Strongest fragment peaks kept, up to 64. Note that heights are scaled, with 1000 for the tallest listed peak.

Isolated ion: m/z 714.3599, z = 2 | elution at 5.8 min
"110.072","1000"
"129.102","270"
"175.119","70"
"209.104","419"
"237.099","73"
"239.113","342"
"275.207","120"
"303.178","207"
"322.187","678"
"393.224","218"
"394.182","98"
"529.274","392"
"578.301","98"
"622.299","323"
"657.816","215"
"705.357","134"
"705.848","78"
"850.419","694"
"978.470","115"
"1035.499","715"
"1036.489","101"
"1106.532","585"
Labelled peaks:
immonium H	110.072
y1	175.119
AH internal	209.104
y2	303.178
b3	322.187
b4	393.224
y4	529.274
b7	578.301
y12++	622.299
y13++	657.816
precursor-H2O++	705.357
precursor-NH3++	705.848
y7	850.419
y9	978.470
y10	1035.499
y11	1106.532
Rank 1: IAHAGGAPSHPEQR 0.99
Formula: C60H94N22O19
Precursor error: -0.9 ppm
Intensity explained: 86%
Bond coverage: 9 of 13
Source protein: Co-chaperone DjlA N-terminal domain-containing protein (MXAN_5979, Q1CZQ9)
Precursor neutral mass: 1426.705 Da
Stretches of unproven order: G6-A7, P8-H10, P11-E12

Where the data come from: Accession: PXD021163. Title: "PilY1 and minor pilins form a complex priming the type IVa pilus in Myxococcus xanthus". The sample analysed here came from Myxococcus xanthus DK 1622. The sample: strain: DK1622 derivative. The peptides come from proteins digested with trypsin. Recorded on Q Exactive.